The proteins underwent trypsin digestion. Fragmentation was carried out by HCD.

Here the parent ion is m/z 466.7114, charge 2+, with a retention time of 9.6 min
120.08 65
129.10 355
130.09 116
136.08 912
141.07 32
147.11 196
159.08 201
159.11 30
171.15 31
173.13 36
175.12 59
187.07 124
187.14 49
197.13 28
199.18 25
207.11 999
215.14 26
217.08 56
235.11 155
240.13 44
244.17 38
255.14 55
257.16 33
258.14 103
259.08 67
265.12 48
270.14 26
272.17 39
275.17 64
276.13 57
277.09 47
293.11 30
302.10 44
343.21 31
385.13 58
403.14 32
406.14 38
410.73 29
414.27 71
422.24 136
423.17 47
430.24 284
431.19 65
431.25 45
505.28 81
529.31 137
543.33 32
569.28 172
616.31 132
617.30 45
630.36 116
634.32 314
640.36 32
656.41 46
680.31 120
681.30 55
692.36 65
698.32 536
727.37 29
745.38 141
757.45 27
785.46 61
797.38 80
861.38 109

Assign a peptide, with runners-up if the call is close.
AYEM(ox)FQK
Reliability: secure, 99%
Next best: nothing close

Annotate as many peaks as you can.
  120.08 immonium F
  129.10 y(1)-H2O
  130.09 y(1)-NH3
  136.08 immonium Y
  147.11 y(1)
  207.11 a(2)
  235.11 b(2)
  257.16 y(2)-H2O
  258.14 y(2)-NH3
  259.08 int(EM(ox)-H2O)
  265.12 int(YE-CO)
  275.17 y(2)
  276.13 int(FQ)
  277.09 int(EM(ox))
  293.11 int(YE)
  422.24 y(3)
  423.17 int(M(ox)FQ)
  505.28 y(4)-CH4SO
  569.28 y(4)
  634.32 y(5)-CH4SO
  680.31 y(5)-H2O
  681.30 y(5)-NH3
  698.32 y(5)
  797.38 y(6)-CH4SO
  861.38 y(6)

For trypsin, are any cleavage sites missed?
None present.

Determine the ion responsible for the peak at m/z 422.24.
The ion y(3) accounts for m/z 422.24: the last 3 residues (FQK), charge 1+.